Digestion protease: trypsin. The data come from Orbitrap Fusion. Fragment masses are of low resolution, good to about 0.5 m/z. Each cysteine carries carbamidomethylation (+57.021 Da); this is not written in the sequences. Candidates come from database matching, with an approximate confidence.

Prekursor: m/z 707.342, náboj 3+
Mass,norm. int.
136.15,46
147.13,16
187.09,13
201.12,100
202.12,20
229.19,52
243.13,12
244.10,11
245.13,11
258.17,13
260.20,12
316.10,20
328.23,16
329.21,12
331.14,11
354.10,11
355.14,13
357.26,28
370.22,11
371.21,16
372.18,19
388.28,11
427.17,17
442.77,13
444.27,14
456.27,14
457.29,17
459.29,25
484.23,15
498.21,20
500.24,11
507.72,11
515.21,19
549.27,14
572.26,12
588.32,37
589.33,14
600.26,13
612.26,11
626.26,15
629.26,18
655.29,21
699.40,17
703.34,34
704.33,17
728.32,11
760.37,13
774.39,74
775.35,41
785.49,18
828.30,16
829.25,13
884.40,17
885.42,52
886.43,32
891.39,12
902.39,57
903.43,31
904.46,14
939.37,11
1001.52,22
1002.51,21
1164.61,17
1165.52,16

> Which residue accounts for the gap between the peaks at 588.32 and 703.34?
The residue matching the gap of 115.02 is aspartate (D), residue mass 115.03.

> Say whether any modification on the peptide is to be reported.
No modification to report.

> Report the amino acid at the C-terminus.
That is lysine (K).

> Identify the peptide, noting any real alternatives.
DIVENQEQYVQADEAQIK
Posterior probability: 99%

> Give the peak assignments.
136.15 is Imm-Y, 147.13 is y1, 201.12 is a2, 229.19 is b2, 243.13 is y2-NH3, 260.20 is y2, 328.23 is b3, 370.22 is y3-H2O, 371.21 is y3-NH3, 388.28 is y3, 457.29 is b4, 459.29 is y4, 588.32 is y5, 589.33 is y5 iso1, 699.40 is b6, 703.34 is y6, 704.33 is y6 iso1, 774.39 is y7, 828.30 is b7, 884.40 is y8-H2O, 885.42 is y8-NH3, 886.43 is y8-NH3 iso1, 902.39 is y8, 903.43 is y8 iso1, 939.37 is b8-NH3, 1001.52 is y9, 1164.61 is y10, 1165.52 is y10 iso1

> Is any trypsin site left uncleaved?
No missed sites.

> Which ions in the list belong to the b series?
b2, b3, b4, b6 and b7.